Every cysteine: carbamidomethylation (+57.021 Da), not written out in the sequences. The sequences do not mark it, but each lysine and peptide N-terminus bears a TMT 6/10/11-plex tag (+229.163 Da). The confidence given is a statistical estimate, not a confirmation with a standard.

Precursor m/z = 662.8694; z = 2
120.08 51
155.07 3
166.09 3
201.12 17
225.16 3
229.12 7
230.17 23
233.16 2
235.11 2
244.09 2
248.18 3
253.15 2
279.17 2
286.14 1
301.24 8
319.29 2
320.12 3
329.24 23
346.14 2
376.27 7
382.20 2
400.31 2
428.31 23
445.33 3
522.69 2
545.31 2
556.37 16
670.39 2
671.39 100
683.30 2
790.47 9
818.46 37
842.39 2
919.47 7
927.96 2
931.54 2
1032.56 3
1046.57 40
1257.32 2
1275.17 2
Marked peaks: y1 = 166.09, y2 = 279.17, b1 = 329.24, b2 = 428.31, b3 = 556.37, b4 = 671.39, b5 = 818.46, b6 = 931.54, b7 = 1046.57, a1 = 301.24, a2 = 400.31, a5 = 790.47, int ID-CO = 201.12, int ID = 229.12, int QD = 244.09, immonium F = 120.08, cleaved tag = 230.17
Top candidate: VVQDFIDIF, high
Molecular formula: C61[13C]4H98N11[15N]O17
Calculated monoisotopic mass: 1323.7277 Da
Bond coverage: 8 of 8
Neutral mass: 1323.724 Da
Residues the ladder does not order: none

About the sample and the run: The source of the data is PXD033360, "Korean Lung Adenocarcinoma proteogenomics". The origin of the sample is Homo sapiens. The digestion used trypsin. MS instrument: Q Exactive | fragmentation: HCD.